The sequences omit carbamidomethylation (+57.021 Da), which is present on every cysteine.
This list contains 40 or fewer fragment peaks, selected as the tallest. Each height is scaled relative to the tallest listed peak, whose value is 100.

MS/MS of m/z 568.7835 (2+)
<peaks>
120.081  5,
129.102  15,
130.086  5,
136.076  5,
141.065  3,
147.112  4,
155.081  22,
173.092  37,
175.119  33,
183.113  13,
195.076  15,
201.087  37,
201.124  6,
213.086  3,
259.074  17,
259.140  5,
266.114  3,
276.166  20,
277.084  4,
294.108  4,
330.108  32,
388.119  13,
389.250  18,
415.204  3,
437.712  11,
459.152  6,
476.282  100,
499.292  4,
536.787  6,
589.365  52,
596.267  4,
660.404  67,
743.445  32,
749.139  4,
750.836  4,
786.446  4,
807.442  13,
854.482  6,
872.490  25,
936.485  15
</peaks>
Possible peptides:
1. AEEM[Oxidation]ALSLTR, near certain, 99%
Formula: C46H81N13O18S | Explained intensity: 71% | Cleavages seen: 8 of 9 | From protein: RanBP-type and C3HC4-type zinc finger-containing protein 1 (RBCK1, Q9BYM8) | Residues: 8-17 | Measured neutral mass: 1135.552 Da
Fragment ions: 476.282 y4, 660.404 y6, 589.365 y5, 173.092 a2, 201.087 b2, 175.119 y1, 743.445 y7-CH4SO, 276.166 y2, 389.250 y3, 259.074 EM[Oxidation]-H2O internal, 936.485 y8, 183.113 LS-H2O internal, 807.442 y7, 459.152 b4-H2O, 201.124 LS internal, 536.787 prec-CH4SO^2, 259.140 y2-NH3, 277.084 EM[Oxidation] internal

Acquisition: The sample is from Homo sapiens. The sample was digested using trypsin. Fragmented by HCD.